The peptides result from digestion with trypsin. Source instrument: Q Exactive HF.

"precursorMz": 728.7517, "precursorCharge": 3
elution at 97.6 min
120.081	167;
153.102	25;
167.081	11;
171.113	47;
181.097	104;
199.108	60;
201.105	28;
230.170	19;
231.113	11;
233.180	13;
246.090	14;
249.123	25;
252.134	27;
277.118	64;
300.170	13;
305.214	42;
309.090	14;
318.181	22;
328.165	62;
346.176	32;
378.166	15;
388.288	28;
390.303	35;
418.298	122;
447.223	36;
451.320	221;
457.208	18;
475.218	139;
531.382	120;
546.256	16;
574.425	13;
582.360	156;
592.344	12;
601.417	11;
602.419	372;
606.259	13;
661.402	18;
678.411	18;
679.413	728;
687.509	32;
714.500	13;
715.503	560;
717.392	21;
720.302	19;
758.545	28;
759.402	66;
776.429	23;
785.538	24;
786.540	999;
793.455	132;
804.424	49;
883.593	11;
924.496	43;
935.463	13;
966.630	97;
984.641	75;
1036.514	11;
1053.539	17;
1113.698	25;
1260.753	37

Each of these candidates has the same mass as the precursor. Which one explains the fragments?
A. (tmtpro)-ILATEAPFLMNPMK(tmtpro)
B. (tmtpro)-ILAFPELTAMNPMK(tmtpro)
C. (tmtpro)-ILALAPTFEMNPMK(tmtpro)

C

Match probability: 99%
Labelled peaks: 120.081 immonium F, 171.113 int(PT-CO), 181.097 int(PT-H2O), 199.108 int(PT), 231.113 int(TF-H2O), 246.090 int(MN), 249.123 int(TF), 277.118 int(FE), 305.214 tag ion, 328.165 int(PTF-H2O), 346.176 int(PTF), 378.166 int(TFE), 390.303 a1, 418.298 b1, 451.320 y1, 475.218 int(PTFE), 531.382 b2, 574.425 a3, 582.360 y2, 602.419 b3, 606.259 int(PTFEM), 661.402 y3-H2O, 679.413 y3, 687.509 a4, 715.503 b4, 720.302 int(PTFEMN), 758.545 a5, 776.429 y4-NH3, 786.540 b5, 793.455 y4, 883.593 b6, 924.496 y5, 966.630 b7-H2O, 984.641 b7, 1036.514 y6-NH3, 1053.539 y6, 1113.698 b8-H2O, 1260.753 b9